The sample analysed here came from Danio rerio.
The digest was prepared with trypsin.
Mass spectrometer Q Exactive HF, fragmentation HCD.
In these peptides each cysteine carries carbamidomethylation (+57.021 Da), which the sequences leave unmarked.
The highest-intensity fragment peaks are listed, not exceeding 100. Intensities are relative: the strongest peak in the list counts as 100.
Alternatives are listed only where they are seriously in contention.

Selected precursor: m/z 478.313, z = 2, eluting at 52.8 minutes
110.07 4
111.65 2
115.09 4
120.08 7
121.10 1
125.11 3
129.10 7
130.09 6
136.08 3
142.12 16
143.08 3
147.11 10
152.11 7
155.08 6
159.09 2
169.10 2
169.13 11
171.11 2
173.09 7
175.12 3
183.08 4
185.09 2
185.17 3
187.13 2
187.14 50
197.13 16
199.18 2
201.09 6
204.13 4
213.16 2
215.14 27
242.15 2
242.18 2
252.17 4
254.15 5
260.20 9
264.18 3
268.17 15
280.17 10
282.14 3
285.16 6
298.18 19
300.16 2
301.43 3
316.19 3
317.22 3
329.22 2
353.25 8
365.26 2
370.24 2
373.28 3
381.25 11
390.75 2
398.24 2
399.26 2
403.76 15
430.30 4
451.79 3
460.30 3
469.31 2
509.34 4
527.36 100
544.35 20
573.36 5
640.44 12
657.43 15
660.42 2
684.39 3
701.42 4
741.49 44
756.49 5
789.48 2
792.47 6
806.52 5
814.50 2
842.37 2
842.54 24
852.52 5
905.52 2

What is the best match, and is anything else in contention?
LTTIPGLLK
Match probability: 99%

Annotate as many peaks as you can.
129.10 -> y1-H2O | 130.09 -> y1-NH3 | 147.11 -> y1 | 155.08 -> internal-PG | 171.11 -> internal-GL | 187.14 -> a2 | 197.13 -> b2-H2O | 215.14 -> b2 | 242.18 -> y2-H2O | 260.20 -> y2 | 264.18 -> y5(2+) | 268.17 -> internal-IPG | 298.18 -> b3-H2O | 316.19 -> b3 | 373.28 -> y3 | 381.25 -> internal-IPGL | 430.30 -> y4 | 469.31 -> parent-H2O(2+) | 527.36 -> y5 | 640.44 -> y6 | 741.49 -> y7 | 842.54 -> y8